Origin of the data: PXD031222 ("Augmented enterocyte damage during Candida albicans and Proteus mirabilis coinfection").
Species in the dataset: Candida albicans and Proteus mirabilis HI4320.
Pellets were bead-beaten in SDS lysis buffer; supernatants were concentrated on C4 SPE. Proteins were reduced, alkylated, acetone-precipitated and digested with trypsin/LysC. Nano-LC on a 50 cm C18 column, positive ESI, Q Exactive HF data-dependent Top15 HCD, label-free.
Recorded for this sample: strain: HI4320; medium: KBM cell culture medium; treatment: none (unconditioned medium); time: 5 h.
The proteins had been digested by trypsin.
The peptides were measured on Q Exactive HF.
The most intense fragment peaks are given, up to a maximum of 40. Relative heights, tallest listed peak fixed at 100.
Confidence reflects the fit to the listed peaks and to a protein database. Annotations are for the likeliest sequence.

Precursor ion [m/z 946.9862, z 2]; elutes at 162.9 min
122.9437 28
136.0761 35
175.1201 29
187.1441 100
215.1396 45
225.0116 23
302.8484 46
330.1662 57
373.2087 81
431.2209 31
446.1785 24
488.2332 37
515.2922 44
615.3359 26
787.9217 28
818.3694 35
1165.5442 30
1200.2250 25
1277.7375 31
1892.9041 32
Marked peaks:
136.0761,immonium Y
187.1441,a2
215.1396,b2
330.1662,b3
373.2087,y3
431.2209,b4
488.2332,y4
615.3359,b6
818.3694,y7
1165.5442,y10
Peptide matches:
  TLDTLALYLAC(cam)GIDPEK (prob. 0.99)
PTMs: carbamidomethylation on C11
Monoisotopic mass: 1891.9601 Da
Precursor mass error: -1.2 ppm
Matched intensity: 61%
Cleavages seen: 8 of 16
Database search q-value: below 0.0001
Protein's organism: Proteus mirabilis